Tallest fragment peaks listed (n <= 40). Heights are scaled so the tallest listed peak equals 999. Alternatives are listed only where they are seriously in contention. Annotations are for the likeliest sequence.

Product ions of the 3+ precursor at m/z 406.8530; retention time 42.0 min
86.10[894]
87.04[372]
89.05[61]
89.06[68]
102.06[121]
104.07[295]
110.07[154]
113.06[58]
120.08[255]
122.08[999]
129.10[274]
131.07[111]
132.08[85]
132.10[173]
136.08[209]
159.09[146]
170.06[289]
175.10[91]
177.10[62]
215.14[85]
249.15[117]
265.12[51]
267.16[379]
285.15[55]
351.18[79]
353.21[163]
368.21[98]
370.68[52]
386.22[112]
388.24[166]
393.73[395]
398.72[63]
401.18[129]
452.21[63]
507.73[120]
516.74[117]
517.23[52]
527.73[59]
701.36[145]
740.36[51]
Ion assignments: immonium E (102.06), immonium H (110.07), immonium F (120.08), immonium Y (136.08), immonium W (159.09), y(6)++ (370.68), prec-NH3+++ (401.18), y(7)++ (452.21), y(8)-H2O++ (507.73), y(8)++ (516.74), y(6)+ (740.36)
Match: WEYSHRHGF 90%
Calculated mass: 1217.5366 Da | Precursor mass error: +0.4 ppm | Explained intensity: 20% | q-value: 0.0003 | Taxon: Homo sapiens | Precursor neutral mass: 1217.537 Da | Stretches of unproven order: S4-F9

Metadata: The sample was sourced from Homo sapiens. Recorded for this sample: strain: HMy2.C1R transfected with HLA-B*40:02; material: B lymphoblastoid cells; extract: HLA class I-bound peptides (W6/32 immunoaffinity, acid elution). Digestion enzyme: none used. Instrument: Q Exactive (fragmentation by HCD).